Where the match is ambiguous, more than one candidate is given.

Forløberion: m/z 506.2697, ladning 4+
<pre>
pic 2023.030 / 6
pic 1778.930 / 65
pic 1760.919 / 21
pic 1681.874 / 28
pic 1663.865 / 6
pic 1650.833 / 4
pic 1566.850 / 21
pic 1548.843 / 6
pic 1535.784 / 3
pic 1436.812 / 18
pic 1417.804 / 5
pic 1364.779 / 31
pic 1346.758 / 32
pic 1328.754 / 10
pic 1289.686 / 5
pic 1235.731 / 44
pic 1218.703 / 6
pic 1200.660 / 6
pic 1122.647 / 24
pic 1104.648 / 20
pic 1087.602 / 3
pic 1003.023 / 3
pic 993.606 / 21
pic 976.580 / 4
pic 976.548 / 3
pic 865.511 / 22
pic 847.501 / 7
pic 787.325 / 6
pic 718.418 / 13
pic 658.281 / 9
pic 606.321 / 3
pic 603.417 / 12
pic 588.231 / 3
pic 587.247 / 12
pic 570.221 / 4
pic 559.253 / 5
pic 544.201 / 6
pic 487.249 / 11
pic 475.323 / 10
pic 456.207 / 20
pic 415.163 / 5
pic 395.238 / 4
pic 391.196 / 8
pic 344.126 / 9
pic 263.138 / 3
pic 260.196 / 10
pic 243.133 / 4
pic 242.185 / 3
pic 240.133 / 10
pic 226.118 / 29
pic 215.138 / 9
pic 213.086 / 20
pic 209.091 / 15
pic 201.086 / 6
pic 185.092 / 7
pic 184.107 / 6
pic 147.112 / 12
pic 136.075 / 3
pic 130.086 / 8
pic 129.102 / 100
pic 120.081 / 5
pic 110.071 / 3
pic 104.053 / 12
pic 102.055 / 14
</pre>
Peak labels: 147.11 -> y1, 260.20 -> y2, 475.32 -> y4, 603.42 -> y5, 865.51 -> y7, 993.61 -> y8, 1122.65 -> y9, 1235.73 -> y10, 1364.78 -> y11, 1566.85 -> y13, 1681.87 -> y14, 1778.93 -> y15, 456.21 -> b4, 587.25 -> b5, 658.28 -> b6, 787.33 -> b7, 129.10 -> y1-H2O, 130.09 -> y1-NH3, 242.19 -> y2-H2O, 847.50 -> y7-H2O, 976.58 -> y8-NH3, 1218.70 -> y10-NH3, 1346.76 -> y11-H2O, 1417.80 -> y12-H2O, 1548.84 -> y13-H2O, 1663.87 -> y14-H2O, 1760.92 -> y15-H2O, 226.12 -> b2-H2O, 570.22 -> b5-NH3, 559.25 -> a5, 185.09 -> int PD-CO, 201.09 -> int AE, 213.09 -> int PD, 215.14 -> int EI-CO, 243.13 -> int EI, 344.13 -> int PDM, 391.20 -> int KFD, 415.16 -> int PDMA, 544.20 -> int PDMAE, 102.06 -> imm E, 104.05 -> imm M, 120.08 -> imm F
Likeliest peptide: DKPDMAEIEKFDKSKLK
Assignment confidence: secure, 99%
Alternative assignments: n/a
Modifications: none; Theoretical neutral mass: 2021.0503 Da; Mass error: -0.3 ppm; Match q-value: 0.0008; Precursor neutral mass: 2021.050 Da

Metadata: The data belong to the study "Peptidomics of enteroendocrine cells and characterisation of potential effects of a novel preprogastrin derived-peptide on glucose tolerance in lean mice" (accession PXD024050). The sample analysed here came from Mus musculus. There was no protease digestion in this experiment. Mass spectrometer used: Q Exactive.